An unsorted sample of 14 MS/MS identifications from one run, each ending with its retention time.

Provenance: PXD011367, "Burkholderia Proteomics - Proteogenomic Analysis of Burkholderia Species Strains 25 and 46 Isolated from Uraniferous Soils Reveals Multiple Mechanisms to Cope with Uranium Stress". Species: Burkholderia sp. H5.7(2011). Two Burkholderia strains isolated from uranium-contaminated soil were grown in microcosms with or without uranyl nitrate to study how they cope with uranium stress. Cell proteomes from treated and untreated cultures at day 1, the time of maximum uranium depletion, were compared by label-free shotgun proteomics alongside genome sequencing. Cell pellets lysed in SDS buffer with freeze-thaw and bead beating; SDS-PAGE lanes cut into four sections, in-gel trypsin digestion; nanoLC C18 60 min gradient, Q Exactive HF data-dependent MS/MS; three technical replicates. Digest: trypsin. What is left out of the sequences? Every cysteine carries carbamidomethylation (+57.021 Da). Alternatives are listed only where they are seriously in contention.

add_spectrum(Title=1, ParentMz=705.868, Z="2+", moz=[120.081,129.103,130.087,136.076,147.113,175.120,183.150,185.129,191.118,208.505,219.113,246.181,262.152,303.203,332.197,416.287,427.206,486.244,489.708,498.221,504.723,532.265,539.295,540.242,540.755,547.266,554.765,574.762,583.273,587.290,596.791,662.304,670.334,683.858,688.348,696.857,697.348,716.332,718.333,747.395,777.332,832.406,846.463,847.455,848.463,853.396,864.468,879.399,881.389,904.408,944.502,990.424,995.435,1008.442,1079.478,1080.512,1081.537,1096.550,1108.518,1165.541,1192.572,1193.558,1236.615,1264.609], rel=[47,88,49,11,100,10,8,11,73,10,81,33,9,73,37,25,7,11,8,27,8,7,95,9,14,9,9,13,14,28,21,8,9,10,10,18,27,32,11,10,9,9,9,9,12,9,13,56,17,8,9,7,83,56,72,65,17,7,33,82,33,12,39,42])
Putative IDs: {"AFDGRGNYNIGVK": "90%"}
Matched peaks: 120.081 F immonium | 129.103 y1-H2O | 130.087 y1-NH3 | 136.076 Y immonium | 147.113 y1 | 191.118 a2 | 219.113 b2 | 246.181 y2 | 303.203 y3 | 416.287 y4 | 489.708 b9-NH3++ | 498.221 b9++ | 539.295 y10++ | 547.266 b5 | 554.765 b10++ | 574.762 b11-NH3++ | 583.273 b11++ | 696.857 parent-H2O++ | 697.348 parent-NH3++ | 718.333 b7 | 853.396 a8 | 881.389 b8 | 995.435 b9 | 1108.518 b10 | 1165.541 b11 | 1236.615 a12 | 1264.609 b12
Retention time: 29.3 min

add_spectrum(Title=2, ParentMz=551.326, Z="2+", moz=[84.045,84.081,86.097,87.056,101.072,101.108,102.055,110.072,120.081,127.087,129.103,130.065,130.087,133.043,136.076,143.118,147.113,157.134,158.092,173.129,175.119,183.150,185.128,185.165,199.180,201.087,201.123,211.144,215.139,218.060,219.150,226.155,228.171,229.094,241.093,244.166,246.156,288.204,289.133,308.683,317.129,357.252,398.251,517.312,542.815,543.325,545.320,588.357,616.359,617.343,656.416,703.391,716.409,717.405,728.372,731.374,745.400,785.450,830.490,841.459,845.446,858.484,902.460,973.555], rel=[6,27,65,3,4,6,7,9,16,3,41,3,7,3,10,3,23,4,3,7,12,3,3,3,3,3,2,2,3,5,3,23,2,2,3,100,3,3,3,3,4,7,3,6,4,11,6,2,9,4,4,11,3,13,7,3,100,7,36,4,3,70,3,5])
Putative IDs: {"RLQFAELPK": "99%"}
Matched peaks: 84.045 E-H2O immonium | 84.081 K-NH3 immonium | 86.097 L/I immonium | 101.072 Q immonium | 101.108 K immonium | 102.055 E immonium | 120.081 F immonium | 129.103 y1-H2O | 130.087 y1-NH3 | 147.113 y1 | 183.150 internal LP-CO | 201.087 internal AE | 211.144 internal LP | 226.155 y2-H2O | 244.166 y2 | 308.683 b5++ | 357.252 y3 | 398.251 b3 | 542.815 parent-NH3++ | 545.320 b4 | 616.359 b5 | 717.405 a6 | 728.372 b6-NH3 | 745.400 b6 | 830.490 a7 | 841.459 b7-NH3 | 858.484 b7
Retention time: 32.2 min

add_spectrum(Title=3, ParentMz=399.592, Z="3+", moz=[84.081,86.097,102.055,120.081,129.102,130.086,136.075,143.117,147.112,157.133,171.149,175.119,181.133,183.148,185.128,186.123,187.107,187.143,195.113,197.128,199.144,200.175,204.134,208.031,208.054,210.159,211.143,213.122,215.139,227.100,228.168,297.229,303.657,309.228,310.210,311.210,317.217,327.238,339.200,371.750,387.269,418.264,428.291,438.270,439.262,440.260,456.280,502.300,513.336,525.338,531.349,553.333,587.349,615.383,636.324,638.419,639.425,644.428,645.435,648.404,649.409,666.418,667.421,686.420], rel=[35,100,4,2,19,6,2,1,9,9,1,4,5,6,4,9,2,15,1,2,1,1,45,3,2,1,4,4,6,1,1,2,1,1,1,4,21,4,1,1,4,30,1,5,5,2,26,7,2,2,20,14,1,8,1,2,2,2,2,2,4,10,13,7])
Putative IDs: {"KVVEPLITLGK": "99%"}
Matched peaks: 84.081 K-NH3 immonium | 86.097 L/I immonium | 102.055 E immonium | 129.102 y1-H2O | 130.086 y1-NH3 | 147.112 y1 | 171.149 internal VV-CO | 186.123 y2-H2O | 187.107 y2-NH3 | 187.143 internal IT-CO | 197.128 internal IT-H2O | 199.144 internal VV | 200.175 a2 | 204.134 y2 | 210.159 b2-H2O | 211.143 b2-NH3 | 215.139 internal IT | 227.100 internal EP | 228.168 b2 | 309.228 b3-H2O | 310.210 b3-NH3 | 317.217 y3 | 327.238 b3 | 418.264 y4 | 438.270 b4-H2O | 456.280 b4 | 513.336 y5-H2O | 525.338 a5 | 531.349 y5 | 553.333 b5 | 638.419 a6 | 644.428 y6 | 648.404 b6-H2O | 666.418 b6
Retention time: 35.9 min

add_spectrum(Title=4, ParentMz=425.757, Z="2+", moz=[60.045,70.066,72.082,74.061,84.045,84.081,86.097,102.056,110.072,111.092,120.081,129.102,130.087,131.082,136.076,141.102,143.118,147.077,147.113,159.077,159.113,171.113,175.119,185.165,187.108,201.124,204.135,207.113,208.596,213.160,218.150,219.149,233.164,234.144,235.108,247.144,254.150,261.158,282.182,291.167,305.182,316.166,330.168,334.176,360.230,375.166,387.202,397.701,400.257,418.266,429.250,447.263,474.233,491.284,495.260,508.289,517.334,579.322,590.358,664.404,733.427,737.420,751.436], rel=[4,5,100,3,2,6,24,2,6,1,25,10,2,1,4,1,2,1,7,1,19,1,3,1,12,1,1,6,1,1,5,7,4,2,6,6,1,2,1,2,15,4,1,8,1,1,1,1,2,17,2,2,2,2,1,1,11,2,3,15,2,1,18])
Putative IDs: {"VSFVLSAK": "99%"}
Matched peaks: 60.045 S immonium | 72.082 V immonium | 84.081 K-NH3 immonium | 86.097 L/I immonium | 120.081 F immonium | 129.102 y1-H2O | 130.087 y1-NH3 | 131.082 internal SA-CO | 147.113 y1 | 159.077 internal SA | 159.113 a2 | 185.165 internal VL-CO | 187.108 b2 | 201.124 y2-NH3 | 207.113 internal SF-CO | 213.160 internal VL | 218.150 y2 | 219.149 internal FV-CO | 235.108 internal SF | 247.144 internal FV | 305.182 y3 | 316.166 b3-H2O | 334.176 b3 | 360.230 internal FVL | 400.257 y4-H2O | 418.266 y4 | 447.263 internal SFVL | 517.334 y5 | 664.404 y6 | 733.427 y7-H2O | 751.436 y7
Retention time: 33.1 min

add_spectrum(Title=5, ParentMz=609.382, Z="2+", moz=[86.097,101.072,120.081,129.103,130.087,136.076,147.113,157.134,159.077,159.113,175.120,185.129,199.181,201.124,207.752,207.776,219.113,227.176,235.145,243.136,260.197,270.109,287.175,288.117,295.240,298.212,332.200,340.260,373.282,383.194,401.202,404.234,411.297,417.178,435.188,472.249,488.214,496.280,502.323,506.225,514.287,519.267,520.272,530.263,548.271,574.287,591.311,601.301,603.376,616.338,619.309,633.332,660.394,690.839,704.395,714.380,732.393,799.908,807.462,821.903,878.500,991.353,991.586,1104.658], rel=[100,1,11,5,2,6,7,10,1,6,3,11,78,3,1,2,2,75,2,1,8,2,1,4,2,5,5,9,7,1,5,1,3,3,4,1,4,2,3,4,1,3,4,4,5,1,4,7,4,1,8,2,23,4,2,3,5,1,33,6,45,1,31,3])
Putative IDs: {"LLIAFGTEILK": "99%"}
Matched peaks: 86.097 L/I immonium | 120.081 F immonium | 129.103 y1-H2O | 130.087 y1-NH3 | 147.113 y1 | 157.134 internal IA-CO | 159.077 internal GT | 185.129 internal IA | 199.181 a2 | 219.113 internal AF | 227.176 b2 | 243.136 internal EI | 260.197 y2 | 270.109 internal GTE-H2O | 288.117 internal GTE | 298.212 internal LIA | 332.200 internal IAF | 340.260 b3 | 373.282 y3 | 401.202 internal GTEI | 404.234 y7++ | 411.297 b4 | 435.188 internal FGTE | 502.323 y4 | 603.376 y5 | 660.394 y6 | 807.462 y7 | 878.500 y8 | 991.586 y9
Retention time: 50.3 min

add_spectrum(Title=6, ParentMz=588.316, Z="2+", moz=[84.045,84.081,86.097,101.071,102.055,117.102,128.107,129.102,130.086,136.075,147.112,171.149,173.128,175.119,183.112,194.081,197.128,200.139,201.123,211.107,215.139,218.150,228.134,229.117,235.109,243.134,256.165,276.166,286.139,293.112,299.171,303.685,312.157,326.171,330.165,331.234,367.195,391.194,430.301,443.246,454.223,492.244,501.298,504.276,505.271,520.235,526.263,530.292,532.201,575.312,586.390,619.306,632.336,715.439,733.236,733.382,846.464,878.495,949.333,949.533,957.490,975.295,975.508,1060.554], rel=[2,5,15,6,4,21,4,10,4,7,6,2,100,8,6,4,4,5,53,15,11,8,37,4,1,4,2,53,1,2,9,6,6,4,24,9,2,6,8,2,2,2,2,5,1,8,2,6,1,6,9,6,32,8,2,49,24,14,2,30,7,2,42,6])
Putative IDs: {"TVELTGAIDTR": "99%"}
Matched peaks: 84.045 E-H2O immonium | 86.097 L/I immonium | 102.055 E immonium | 173.128 a2 | 175.119 y1 | 183.112 b2-H2O | 197.128 internal LT-H2O | 201.123 b2 | 211.107 internal VE-H2O | 215.139 internal LT | 229.117 internal VE | 243.134 internal EL | 276.166 y2 | 312.157 b3-H2O | 330.165 b3 | 367.195 y7++ | 391.194 y3 | 443.246 b4 | 504.276 y4 | 575.312 y5 | 632.336 y6 | 733.382 y7 | 846.464 y8 | 957.490 y9-H2O | 975.508 y9
Another precursor seems to contribute: VQAYEGVVIAK, 2+, precursor 588.83. Ions: 147.112 y1 | 218.150 y2 | 228.134 b2 | 299.171 b3 | 331.234 y3 | 430.301 y4 | 586.390 y6 | 878.495 y8 | 949.533 y9
Retention time: 33.1 min

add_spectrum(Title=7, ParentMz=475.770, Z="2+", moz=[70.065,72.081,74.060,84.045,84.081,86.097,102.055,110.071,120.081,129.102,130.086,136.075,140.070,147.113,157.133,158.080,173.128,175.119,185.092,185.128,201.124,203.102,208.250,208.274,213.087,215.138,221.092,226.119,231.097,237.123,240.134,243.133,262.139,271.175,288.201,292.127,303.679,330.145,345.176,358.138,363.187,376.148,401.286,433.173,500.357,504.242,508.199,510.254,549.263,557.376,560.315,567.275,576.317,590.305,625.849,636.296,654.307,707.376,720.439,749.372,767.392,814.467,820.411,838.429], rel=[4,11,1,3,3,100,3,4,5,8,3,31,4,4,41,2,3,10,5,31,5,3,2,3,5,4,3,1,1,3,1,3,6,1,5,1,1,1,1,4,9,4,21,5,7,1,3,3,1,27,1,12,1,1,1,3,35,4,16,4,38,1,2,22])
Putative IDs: {"ETYGVLLR": "99%"}
Matched peaks: 72.081 V immonium | 74.060 T immonium | 84.045 E-H2O immonium | 86.097 L/I immonium | 102.055 a1 | 136.075 Y immonium | 175.119 y1 | 203.102 a2 | 213.087 b2-H2O | 221.092 internal YG | 231.097 b2 | 271.175 y2-NH3 | 288.201 y2 | 376.148 b3-H2O | 401.286 y3 | 433.173 b4-H2O | 500.357 y4 | 557.376 y5 | 720.439 y6
Another precursor seems to contribute: LALSGFTDK, 2+, precursor 476.26. Ions: 147.113 y1 | 185.128 b2 | 262.139 y2 | 363.187 y3 | 510.254 y4 | 567.275 y5 | 654.307 y6 | 767.392 y7 | 838.429 y8
Retention time: 35.4 min

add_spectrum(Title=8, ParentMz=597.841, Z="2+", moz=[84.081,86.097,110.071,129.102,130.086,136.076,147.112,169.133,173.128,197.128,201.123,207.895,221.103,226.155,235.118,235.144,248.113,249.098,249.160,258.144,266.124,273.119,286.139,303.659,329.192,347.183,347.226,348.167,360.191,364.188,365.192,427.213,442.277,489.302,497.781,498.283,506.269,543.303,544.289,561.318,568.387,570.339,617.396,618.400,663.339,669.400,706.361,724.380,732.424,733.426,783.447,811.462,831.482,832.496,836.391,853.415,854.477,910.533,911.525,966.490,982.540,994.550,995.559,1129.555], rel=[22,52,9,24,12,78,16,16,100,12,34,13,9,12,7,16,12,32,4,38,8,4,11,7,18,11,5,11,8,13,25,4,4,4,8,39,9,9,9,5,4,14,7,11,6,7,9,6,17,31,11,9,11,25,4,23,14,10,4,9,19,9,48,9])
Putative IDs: {"SIYVDKAASLK": "99%"}
Matched peaks: 84.081 K-NH3 immonium | 86.097 L/I immonium | 129.102 y1-H2O | 130.086 y1-NH3 | 136.076 Y immonium | 147.112 y1 | 173.128 a2 | 201.123 b2 | 347.226 y3 | 364.188 b3 | 489.302 y5 | 497.781 y9++ | 617.396 y6 | 732.424 y7 | 831.482 y8 | 994.550 y9
Retention time: 28.0 min

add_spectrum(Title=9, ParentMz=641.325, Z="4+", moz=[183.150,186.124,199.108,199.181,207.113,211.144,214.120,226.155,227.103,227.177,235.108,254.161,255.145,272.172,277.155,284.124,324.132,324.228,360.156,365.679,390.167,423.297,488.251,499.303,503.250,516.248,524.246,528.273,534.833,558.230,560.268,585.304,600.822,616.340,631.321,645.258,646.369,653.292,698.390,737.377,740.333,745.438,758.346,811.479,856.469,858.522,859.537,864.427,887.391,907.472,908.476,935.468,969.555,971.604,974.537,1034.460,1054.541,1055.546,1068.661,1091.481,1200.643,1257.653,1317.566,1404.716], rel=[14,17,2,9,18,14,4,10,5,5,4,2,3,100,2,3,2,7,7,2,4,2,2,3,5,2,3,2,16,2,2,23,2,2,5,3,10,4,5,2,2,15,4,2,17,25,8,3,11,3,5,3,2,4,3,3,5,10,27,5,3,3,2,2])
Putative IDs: {"AYEGHSLEFGPEYLIPKPFDPR": "99%"}
Matched peaks: 207.113 a2 | 235.108 b2 | 254.161 y2-H2O | 255.145 y2-NH3 | 272.172 y2 | 284.124 internal GPE | 324.132 internal EGH | 324.228 internal LIP | 360.156 internal PFD | 390.167 internal PEY | 488.251 internal KPFD | 503.250 internal PEYL | 558.230 b5 | 585.304 internal PKPFD | 631.321 y5 | 645.258 b6 | 740.333 b7-H2O | 758.346 b7 | 856.469 y7 | 887.391 b8 | 969.555 y8 | 1034.460 b9 | 1091.481 b10 | 1317.566 b12
Retention time: 48.7 min

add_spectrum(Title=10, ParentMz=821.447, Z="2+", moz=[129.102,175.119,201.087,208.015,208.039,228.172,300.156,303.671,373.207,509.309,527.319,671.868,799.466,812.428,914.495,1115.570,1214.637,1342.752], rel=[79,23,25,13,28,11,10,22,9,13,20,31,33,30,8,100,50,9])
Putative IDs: {"EAVKVSNDSPVLLDR": "99%"}
Matched peaks: 175.119 y1 | 201.087 b2 | 228.172 internal VK | 300.156 b3 | 509.309 b5-H2O | 527.319 b5 | 671.868 y12++ | 799.466 y7 | 914.495 y8 | 1115.570 y10 | 1214.637 y11
Retention time: 33.8 min

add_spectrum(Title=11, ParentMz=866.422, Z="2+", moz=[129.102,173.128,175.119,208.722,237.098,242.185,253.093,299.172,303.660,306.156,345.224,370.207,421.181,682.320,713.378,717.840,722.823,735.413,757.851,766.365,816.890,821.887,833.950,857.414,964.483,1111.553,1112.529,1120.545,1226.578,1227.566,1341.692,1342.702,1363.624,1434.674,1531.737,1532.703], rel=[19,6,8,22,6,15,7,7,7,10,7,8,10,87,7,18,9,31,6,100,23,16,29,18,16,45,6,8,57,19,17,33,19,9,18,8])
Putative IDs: {"VTPAHDFNDYQVGLR": "99%"}
Matched peaks: 173.128 a2 | 175.119 y1 | 253.093 internal HD | 306.156 internal PAH | 345.224 y3 | 421.181 internal PAHD | 682.320 y11++ | 717.840 y12++ | 722.823 b13++ | 735.413 y6 | 757.851 y13-NH3++ | 766.365 y13++ | 816.890 y14++ | 857.414 parent-H2O++ | 964.483 y8 | 1111.553 y9 | 1226.578 y10 | 1434.674 y12 | 1531.737 y13
Retention time: 36.5 min

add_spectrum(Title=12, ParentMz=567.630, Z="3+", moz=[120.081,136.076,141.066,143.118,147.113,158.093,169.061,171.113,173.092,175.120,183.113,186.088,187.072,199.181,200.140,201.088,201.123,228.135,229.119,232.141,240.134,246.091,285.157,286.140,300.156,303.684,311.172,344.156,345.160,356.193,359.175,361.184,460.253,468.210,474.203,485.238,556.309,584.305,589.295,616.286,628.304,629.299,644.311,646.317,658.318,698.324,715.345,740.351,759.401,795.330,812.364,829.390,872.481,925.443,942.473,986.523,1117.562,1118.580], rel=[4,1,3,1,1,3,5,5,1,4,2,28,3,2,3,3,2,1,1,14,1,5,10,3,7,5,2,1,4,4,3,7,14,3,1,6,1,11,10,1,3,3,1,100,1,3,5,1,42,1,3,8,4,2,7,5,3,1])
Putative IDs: {"ANVAEVMNIIGEVEGR": "99%"}
Matched peaks: 143.118 internal VA-CO | 158.093 a2 | 169.061 b2-NH3 | 171.113 internal VA | 173.092 internal AE-CO | 175.120 y1 | 186.088 b2 | 187.072 internal GE | 200.140 internal NI-CO | 201.088 internal AE | 201.123 internal EV-CO | 228.135 internal NI | 229.119 internal EV | 232.141 y2 | 246.091 internal MN | 285.157 b3 | 286.140 internal GEV | 300.156 internal VAE | 344.156 y3-NH3 | 345.160 internal VMN | 356.193 b4 | 359.175 internal MNI | 361.184 y3 | 460.253 y4 | 468.210 b5-NH3 | 474.203 internal EVMN | 485.238 b5 | 556.309 a6 | 584.305 b6 | 589.295 y5 | 628.304 y6-H2O | 646.317 y6 | 698.324 b7-NH3 | 715.345 b7 | 759.401 y7 | 812.364 b8-NH3 | 829.390 b8 | 872.481 y8 | 925.443 b9-NH3 | 942.473 b9 | 986.523 y9 | 1117.562 y10
Retention time: 53.2 min

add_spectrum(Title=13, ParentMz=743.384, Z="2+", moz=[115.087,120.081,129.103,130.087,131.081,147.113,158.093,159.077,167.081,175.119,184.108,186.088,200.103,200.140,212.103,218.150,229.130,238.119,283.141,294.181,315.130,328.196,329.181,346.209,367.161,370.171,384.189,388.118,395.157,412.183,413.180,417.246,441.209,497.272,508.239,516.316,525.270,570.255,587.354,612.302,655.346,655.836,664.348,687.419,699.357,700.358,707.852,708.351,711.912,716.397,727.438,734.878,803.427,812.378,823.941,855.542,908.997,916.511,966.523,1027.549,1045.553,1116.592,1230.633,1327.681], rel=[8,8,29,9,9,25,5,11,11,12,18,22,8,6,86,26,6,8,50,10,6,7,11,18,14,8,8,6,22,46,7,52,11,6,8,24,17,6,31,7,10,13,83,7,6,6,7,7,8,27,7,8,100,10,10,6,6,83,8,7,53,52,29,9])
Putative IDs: {"ASTNGELPEAVAQAK": "99%"}
Matched peaks: 129.103 y1-H2O | 130.087 y1-NH3 | 131.081 a2 | 147.113 y1 | 159.077 b2 | 200.140 y2-H2O | 218.150 y2 | 328.196 y3-H2O | 329.181 y3-NH3 | 346.209 y3 | 413.180 b5-H2O | 417.246 y4 | 516.316 y5 | 587.354 y6 | 655.346 y13-H2O++ | 655.836 y13-NH3++ | 664.348 y13++ | 716.397 y7 | 1327.681 y13
Retention time: 33.8 min

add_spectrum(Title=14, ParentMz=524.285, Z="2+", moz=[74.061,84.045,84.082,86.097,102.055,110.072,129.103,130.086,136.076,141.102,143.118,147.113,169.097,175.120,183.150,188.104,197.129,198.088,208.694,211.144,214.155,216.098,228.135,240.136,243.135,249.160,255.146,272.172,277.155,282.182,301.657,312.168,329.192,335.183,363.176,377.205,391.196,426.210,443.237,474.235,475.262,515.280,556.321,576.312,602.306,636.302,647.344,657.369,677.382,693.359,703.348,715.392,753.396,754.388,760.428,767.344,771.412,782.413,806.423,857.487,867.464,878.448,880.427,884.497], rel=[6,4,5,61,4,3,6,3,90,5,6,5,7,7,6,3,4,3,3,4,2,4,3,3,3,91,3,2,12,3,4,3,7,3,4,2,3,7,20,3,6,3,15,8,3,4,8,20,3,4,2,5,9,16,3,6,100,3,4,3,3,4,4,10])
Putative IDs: {"YINTINGPR": "99%"}
Matched peaks: 74.061 T immonium | 86.097 L/I immonium | 136.076 Y immonium | 175.120 y1 | 188.104 internal NT-CO | 198.088 internal NT-H2O | 216.098 internal NT | 228.135 internal IN | 249.160 a2 | 255.146 y2-NH3 | 272.172 y2 | 277.155 b2 | 312.168 y3-NH3 | 329.192 y3 | 377.205 y7-H2O++ | 391.196 b3 | 426.210 y4-NH3 | 443.237 y4 | 474.235 b4-H2O | 515.280 parent-H2O++ | 556.321 y5 | 657.369 y6 | 753.396 y7-H2O | 754.388 y7-NH3 | 771.412 y7 | 867.464 y8-NH3 | 884.497 y8
Retention time: 26.0 min